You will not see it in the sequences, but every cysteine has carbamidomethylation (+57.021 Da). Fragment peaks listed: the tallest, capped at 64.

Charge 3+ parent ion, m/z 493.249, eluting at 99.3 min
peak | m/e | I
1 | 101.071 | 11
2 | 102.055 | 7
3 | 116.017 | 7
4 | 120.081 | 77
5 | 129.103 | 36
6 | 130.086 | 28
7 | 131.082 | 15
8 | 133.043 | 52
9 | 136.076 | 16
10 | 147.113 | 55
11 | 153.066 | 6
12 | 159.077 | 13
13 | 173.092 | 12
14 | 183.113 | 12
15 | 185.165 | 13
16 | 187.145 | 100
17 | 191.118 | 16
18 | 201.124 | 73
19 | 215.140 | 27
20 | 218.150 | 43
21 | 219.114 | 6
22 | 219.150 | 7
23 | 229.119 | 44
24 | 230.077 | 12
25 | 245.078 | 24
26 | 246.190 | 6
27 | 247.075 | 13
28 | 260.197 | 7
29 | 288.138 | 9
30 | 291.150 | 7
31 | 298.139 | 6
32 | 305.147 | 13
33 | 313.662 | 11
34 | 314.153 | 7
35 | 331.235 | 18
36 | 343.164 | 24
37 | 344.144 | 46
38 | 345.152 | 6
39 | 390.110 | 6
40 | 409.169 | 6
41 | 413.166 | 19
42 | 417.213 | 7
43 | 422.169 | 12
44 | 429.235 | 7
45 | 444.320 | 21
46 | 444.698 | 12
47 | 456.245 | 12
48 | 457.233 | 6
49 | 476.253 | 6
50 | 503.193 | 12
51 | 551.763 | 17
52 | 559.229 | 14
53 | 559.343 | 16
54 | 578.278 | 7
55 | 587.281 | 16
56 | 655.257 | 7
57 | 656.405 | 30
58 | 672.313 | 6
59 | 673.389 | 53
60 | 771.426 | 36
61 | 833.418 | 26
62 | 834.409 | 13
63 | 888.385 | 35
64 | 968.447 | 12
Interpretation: VEDLSTCNDLIAK
Probability correct: 0.90
Chemical formula: C61H104N16O24S
Calculated monoisotopic mass: 1476.7130 Da
Matched intensity: 46%
Cleavages seen: 10 of 12
Observed mass: 1476.725 Da
Order not fixed by the main ion series: V1-E2, S5-T6
Peaks accounted for: 201.124 [a(2)] | 147.113 [y(1)] | 673.389 [y(6)] | 133.043 [imm(C(cam))] | 344.144 [b(3)] | 229.119 [b(2)] | 218.150 [y(2)] | 129.103 [y(1)-H2O] | 130.086 [y(1)-NH3] | 833.418 [y(7)] | 343.164 [int(NDL)] | 444.320 [y(4)] | 331.235 [y(3)] | 559.343 [y(5)] | 503.193 [int(CNDL)] | 456.245 [int(NDLI)] | 429.235 [a(4)] | 102.055 [imm(E)] | 417.213 [y(7)++] | 457.233 [b(4)] | 390.110 [int(CND)]

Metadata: Sample source (organism): Homo sapiens. The sample: material: colorectal tissue, microdissected cells (FFPE); clinical group: adenoma. Digestion protease: trypsin. Fragmentation by HCD.